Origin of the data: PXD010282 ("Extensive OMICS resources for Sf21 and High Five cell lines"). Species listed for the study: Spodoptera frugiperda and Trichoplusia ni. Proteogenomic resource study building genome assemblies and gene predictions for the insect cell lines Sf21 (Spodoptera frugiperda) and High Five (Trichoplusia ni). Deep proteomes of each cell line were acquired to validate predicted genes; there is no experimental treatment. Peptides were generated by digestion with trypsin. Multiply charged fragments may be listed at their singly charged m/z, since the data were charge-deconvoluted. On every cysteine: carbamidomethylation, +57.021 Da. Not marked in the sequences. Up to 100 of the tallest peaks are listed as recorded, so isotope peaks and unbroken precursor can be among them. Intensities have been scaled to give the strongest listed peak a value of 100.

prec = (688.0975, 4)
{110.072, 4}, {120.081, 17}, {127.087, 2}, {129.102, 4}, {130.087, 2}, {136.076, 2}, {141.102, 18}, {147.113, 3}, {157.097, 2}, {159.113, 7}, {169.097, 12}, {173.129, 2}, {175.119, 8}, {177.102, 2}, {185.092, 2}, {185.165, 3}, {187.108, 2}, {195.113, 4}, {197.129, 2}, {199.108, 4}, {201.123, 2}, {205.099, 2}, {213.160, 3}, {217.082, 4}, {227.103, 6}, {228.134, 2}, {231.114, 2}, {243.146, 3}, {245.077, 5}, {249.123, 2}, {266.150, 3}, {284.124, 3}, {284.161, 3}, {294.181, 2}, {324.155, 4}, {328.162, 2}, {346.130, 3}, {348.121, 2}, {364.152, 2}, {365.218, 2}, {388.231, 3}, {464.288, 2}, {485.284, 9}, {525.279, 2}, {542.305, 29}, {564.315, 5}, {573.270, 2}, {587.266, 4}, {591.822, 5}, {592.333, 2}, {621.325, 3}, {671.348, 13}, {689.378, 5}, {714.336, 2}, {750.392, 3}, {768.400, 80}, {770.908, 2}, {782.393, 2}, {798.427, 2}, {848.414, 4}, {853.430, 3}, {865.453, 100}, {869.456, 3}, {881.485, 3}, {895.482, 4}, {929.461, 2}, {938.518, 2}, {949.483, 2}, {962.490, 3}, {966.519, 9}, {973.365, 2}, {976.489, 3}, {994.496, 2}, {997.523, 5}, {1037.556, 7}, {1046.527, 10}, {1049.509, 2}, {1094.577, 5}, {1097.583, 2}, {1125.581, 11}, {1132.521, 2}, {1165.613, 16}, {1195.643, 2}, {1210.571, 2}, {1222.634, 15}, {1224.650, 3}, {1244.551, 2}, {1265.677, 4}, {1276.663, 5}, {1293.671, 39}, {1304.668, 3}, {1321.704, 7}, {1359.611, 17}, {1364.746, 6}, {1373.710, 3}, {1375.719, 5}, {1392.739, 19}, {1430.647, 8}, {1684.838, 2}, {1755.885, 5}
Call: APPVVHDHIAQQVFTDEPPEGPGGVR
Assignment confidence: 0.99
Next best: none
PTMs: none
Calculated monoisotopic mass: 2748.3620 Da
Matched intensity: 70%
Cleavages seen: 19 of 25
Stretches of unproven order: A1-P2, H6-H8, T15-D16, G23-V25
What each peak is: immonium H = 110.072; immonium F = 120.081; internal-GV-CO = 129.102; a2 = 141.102; internal-GV = 157.097; b2 = 169.097; y1 = 175.119; internal-PP = 195.113; internal-PV = 197.129; internal-EP-CO = 199.108; internal-TD = 217.082; internal-EP = 227.103; internal-QV = 228.134; internal-FT-H2O = 231.114; y5^2 = 243.146; internal-DE = 245.077; internal-FT = 249.123; b3 = 266.150; internal-PEG = 284.124; internal-PPV = 294.181; internal-EPP = 324.155; internal-AQQ = 328.162; internal-FTD = 364.152; b4 = 365.218; y4 = 388.231; b5 = 464.288; y5 = 485.284; y6-NH3 = 525.279; y6 = 542.305; y7 = 671.348; y8-H2O = 750.392; y8 = 768.400; b8 = 853.430; y9 = 865.453; a9 = 938.518; b9 = 966.519; y10-H2O = 976.489; y10 = 994.496; b10 = 1037.556; b11 = 1165.613; y12 = 1210.571; a12 = 1265.677; b12 = 1293.671; a13 = 1364.746; b13-NH3 = 1375.719; b13 = 1392.739; b16 = 1755.885